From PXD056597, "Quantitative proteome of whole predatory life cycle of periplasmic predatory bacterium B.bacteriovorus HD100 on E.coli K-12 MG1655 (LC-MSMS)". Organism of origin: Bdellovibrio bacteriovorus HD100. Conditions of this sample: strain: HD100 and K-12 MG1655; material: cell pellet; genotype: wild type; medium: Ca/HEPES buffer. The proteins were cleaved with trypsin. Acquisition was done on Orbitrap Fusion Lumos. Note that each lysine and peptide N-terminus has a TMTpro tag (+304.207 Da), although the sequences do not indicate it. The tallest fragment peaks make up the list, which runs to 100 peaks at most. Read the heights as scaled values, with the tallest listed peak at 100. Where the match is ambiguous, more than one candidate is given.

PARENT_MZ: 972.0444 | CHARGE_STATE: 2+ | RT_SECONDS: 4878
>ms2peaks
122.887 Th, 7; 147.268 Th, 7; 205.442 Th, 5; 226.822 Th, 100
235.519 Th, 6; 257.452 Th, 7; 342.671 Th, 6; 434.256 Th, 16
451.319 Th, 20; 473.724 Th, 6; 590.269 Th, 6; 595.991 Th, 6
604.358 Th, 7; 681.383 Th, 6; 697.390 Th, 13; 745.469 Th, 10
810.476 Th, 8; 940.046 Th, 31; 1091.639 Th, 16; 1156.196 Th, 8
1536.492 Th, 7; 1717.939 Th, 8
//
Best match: EIGM[Oxidation]TPLALMDK
Posterior probability: 0.99
Formula: C73[13C]14H149N15[15N]4O25S2
Precursor error: -1.1 ppm
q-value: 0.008
Residues whose order the peaks leave open: I2-G3, M4-T5, P6-A8, M10-D11
Annotated peaks: 940.046 is precursor-CH4SO²⁺, 451.319 is y1, 434.256 is b1, 1091.639 is y7, 697.390 is y3, 810.476 is y4, 604.358 is b3